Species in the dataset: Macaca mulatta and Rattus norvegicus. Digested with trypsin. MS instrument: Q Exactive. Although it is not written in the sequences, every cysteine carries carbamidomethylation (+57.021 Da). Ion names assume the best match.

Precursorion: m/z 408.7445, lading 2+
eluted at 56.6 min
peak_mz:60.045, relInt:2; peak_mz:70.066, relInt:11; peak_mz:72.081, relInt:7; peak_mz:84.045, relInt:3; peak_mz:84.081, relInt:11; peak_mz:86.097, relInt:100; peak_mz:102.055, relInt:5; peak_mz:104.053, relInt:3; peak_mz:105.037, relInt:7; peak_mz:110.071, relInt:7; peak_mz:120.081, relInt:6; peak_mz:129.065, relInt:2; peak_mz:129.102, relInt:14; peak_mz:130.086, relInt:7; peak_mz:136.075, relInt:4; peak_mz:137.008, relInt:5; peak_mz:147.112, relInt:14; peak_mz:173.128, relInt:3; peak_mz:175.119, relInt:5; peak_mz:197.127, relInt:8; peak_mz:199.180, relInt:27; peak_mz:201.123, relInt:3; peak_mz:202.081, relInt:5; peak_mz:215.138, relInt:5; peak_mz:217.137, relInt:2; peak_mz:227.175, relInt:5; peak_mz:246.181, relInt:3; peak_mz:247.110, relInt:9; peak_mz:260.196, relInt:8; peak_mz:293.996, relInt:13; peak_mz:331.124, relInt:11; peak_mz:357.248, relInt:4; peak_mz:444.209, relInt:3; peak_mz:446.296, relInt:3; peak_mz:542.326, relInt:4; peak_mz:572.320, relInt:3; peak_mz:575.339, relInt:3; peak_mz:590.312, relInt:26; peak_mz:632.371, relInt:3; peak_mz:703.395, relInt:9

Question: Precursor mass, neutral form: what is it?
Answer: It comes to 815.474 Da, via (m/z − 1.00728) × 2.

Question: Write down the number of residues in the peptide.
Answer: It contains 7 residues.

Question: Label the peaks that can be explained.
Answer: 147.11 is y1 +K, 260.20 is y2 +L, 590.31 is y5 +SNE, 703.40 is y6 +L, 227.18 is b2 +LL, 129.10 is y1-18, 130.09 is y1-17, 199.18 is a2, 173.13 is internal LS-28, 201.12 is internal LS, 202.08 is internal SN, 331.12 is internal SNE, 444.21 is internal LSNE, 60.05 is imm S, 84.05 is imm E-18, 84.08 is imm K-17, 86.10 is imm L/I, 102.06 is imm E

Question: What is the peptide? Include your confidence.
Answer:
* LLSNELK - 95%

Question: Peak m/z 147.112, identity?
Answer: Identity of m/z 147.112: y1 - the last residue (K), charge 1+.

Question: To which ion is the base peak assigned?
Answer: m/z 86.097 is due to imm L/I, that is, the immonium ion of leucine or isoleucine.